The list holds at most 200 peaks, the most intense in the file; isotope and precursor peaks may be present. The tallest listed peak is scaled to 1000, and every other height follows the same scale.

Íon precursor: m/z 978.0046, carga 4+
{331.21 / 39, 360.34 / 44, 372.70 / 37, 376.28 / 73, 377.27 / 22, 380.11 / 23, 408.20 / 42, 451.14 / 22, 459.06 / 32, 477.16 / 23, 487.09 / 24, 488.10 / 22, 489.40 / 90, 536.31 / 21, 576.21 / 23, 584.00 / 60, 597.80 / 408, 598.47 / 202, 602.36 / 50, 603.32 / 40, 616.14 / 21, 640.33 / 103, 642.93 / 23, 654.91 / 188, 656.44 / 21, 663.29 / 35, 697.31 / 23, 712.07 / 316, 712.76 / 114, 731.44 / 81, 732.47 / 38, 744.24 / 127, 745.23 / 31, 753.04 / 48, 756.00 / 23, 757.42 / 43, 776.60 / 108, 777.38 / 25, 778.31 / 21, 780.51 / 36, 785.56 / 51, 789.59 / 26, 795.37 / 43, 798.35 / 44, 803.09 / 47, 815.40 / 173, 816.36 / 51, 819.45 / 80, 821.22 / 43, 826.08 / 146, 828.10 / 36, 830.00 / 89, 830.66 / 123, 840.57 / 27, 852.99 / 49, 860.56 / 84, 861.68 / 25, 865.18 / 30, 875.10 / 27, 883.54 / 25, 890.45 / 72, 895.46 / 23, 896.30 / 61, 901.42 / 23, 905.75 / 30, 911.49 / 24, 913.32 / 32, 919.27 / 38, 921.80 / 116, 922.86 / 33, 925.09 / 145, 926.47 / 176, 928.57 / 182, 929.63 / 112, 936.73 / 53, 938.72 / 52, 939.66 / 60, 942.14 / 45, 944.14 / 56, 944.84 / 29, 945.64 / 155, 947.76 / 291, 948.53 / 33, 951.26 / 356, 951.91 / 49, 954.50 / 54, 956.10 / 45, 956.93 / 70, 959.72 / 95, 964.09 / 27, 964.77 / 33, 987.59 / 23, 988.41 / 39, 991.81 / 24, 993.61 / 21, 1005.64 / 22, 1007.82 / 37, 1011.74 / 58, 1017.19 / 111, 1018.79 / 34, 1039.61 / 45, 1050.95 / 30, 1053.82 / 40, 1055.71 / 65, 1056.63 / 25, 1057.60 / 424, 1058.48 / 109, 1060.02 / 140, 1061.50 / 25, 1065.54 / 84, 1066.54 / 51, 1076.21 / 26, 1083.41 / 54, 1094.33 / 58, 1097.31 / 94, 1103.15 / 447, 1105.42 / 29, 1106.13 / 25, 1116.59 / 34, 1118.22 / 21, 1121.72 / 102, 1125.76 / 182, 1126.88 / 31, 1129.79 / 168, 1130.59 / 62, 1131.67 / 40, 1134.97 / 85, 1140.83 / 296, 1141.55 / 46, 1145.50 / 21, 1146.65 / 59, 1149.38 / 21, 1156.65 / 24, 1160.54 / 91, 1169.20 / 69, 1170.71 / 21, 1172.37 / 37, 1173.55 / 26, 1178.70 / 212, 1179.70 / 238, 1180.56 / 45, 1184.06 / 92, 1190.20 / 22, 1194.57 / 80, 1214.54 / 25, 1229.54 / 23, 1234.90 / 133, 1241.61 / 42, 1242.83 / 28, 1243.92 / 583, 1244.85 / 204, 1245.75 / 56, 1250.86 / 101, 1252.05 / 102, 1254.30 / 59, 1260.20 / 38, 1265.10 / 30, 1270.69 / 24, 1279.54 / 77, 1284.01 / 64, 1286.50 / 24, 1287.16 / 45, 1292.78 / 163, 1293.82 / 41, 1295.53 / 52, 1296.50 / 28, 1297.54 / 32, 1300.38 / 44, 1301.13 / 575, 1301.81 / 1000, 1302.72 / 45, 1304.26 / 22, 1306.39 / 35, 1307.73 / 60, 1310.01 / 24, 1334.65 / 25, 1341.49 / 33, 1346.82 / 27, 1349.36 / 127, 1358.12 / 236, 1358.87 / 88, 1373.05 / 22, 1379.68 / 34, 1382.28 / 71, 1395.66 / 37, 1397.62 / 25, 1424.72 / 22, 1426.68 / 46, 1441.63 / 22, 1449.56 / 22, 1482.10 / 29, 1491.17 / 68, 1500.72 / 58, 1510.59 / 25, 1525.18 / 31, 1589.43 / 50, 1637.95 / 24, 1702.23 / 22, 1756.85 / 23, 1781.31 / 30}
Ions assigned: 376.28 -> y1 +K(+229.16); 489.40 -> y2 +L; 731.44 -> y4 +EI; 860.56 -> y5 +E; 947.76 -> y6 +S; 1146.65 -> y8 +QA; 1065.54 -> y16^2; 1129.79 -> y17^2 +Q; 1243.92 -> y19^2 +EV; 1301.13 -> y20^2 +D; 1358.12 -> y21^2 +I; 951.26 -> y22^3 +H; 1184.06 -> y28^3; 744.24 -> b4; 815.40 -> b5 +A; 928.57 -> b6 +I; 1057.60 -> b7 +E; 597.80 -> b8^2 +H; 1307.73 -> b9 +I; 712.07 -> b10^2 +D; 776.60 -> b11^2 +E; 826.08 -> b12^2 +V; 1125.76 -> b17^2; 921.80 -> b21^3; 1017.19 -> b24^3 +QAS; 1103.15 -> b26^3 +EE; 1140.83 -> b27^3 +I; 1234.90 -> y19-H2O^2; 377.27 -> y1 iso1; 732.47 -> y4 iso1; 745.23 -> b4 iso1; 816.36 -> b5 iso1; 861.68 -> y5 iso1; 929.63 -> b6 iso1; 1058.48 -> b7 iso1
Peptide: (+229.16)-EQQEAIEHIDEVQNEIDRLNEQASEEILK(+229.16) with an M+1 precursor (70%); alternatively (+229.16)-EQQEAIEHIDEVQ(+0.98)NEIDRLNEQASEEILK(+229.16) (15%)
Either deamidation, or the instrument picked a heavier isotope.
Protein match: Protein SET (SET, Q01105) | Protein's organism: Homo sapiens

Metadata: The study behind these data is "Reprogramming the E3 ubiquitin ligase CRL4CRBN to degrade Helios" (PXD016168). The origin of the sample is Homo sapiens. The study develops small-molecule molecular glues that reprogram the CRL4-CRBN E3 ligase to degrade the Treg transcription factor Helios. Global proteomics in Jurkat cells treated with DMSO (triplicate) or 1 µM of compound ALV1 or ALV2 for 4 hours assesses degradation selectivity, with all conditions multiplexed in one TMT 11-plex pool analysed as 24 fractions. Recorded for this sample: run type: fraction series; strain: Jurkat; material: cells; health: T-cell acute lymphoblastic leukemia cell line; time: 4 hours; tmt channels: vehicle (DMSO) x3, ALV1 1 µM, ALV2 1 µM; fraction: 8. Proteolytic enzyme: trypsin. Setup: Orbitrap Fusion Lumos, CID. Fragment tolerance: 0.5 m/z.